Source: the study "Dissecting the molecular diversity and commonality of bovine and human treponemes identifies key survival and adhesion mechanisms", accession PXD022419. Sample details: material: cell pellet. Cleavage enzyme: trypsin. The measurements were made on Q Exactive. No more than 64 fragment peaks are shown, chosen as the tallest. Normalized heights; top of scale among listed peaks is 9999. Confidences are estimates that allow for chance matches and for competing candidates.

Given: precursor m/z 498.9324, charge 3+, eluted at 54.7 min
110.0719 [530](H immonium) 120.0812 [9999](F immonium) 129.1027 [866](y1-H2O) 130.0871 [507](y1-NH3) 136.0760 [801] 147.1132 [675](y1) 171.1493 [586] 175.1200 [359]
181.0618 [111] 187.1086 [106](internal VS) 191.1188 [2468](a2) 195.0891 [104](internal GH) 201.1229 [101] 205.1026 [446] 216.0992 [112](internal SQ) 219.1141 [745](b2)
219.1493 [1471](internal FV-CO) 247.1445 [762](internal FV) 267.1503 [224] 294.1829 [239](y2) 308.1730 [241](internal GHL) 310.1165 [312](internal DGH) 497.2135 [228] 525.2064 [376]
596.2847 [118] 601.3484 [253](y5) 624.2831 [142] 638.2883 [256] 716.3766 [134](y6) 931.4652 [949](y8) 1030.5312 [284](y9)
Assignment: AFFVVSQDGHLFK, probability 99%
Bonds covered: 7 of 12; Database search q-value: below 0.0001